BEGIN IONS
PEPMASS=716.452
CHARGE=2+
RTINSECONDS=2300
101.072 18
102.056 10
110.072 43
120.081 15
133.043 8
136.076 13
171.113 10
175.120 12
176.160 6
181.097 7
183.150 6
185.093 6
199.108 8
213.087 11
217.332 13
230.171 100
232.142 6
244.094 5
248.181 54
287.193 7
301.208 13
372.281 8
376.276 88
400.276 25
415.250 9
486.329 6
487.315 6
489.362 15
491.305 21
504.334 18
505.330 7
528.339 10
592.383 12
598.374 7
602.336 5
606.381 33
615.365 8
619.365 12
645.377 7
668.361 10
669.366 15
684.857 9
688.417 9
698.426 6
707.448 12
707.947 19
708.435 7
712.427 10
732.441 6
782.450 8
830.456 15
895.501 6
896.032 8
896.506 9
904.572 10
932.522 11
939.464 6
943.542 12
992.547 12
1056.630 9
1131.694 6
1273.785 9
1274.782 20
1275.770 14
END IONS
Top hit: [+229.1629]-ANLSSQILK[+229.1629]
Confidence: 99%
Next best: n/a
PTMs: a TMT 6/10/11-plex tag on the N-terminus and a TMT 6/10/11-plex tag on K9 | Backbone bonds with an ion: 7 of 8 | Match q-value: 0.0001 | Source protein: Inter-alpha-trypsin inhibitor heavy chain H1 (Itih1, B2RYM3) | Protein positions: 581-589 | Measured neutral mass: 1430.889 Da | Order taken from the database: S5-Q6
Fragment ions: y1 376.276; y2 489.362; y6 904.572; y8 1131.694; b1 301.208; b2 415.250; b3 528.339; b4 615.365; b6 830.456; b7 943.542; b8 1056.630; precursor-18^2 707.448; precursor-17^2 707.947; imm Q 101.072; cleaved tag 230.171

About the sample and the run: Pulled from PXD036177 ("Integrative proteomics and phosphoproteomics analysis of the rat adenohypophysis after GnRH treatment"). Organism of origin: Rattus norvegicus. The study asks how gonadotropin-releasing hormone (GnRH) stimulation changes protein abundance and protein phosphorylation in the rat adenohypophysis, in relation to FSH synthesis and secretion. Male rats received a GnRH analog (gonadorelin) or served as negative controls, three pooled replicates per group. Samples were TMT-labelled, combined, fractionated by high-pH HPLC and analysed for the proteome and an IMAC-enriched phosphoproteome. Digestion protease: trypsin. Data were collected with HCD fragmentation on Q Exactive HF.